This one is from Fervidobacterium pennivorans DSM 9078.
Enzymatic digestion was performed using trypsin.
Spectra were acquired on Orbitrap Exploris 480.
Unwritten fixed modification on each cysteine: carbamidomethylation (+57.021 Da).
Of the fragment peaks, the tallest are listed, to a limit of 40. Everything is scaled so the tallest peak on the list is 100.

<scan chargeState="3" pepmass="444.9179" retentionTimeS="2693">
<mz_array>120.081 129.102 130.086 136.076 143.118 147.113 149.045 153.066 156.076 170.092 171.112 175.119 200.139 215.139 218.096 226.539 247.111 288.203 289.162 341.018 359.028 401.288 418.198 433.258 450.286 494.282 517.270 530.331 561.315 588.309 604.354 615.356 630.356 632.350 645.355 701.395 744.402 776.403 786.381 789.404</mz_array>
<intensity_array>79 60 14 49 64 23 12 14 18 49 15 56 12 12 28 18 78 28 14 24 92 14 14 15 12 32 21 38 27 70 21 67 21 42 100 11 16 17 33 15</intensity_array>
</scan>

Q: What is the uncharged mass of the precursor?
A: 1331.732 Da, the result of (m/z minus 1.00728) times 3.

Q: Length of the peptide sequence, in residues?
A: 11 amino acid residues.

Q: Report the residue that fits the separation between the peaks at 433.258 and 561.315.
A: Observed 128.057, residue mass 128.059, matched to glutamine (Q).

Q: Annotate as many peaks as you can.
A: [(136.08, "imm. Y"), (175.12, "y1"), (289.16, "y2"), (433.26, "b3"), (561.32, "b4"), (588.31, "y5"), (604.35, "a5"), (632.35, "b5"), (701.40, "y6")]

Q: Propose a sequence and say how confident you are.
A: RYLQALGLENR
Posterior probability: 99%

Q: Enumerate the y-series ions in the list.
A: y1, y2, y5 and y6.

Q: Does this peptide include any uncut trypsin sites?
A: Total missed: 1 (after R1).

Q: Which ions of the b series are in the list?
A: b3, b4 and b5.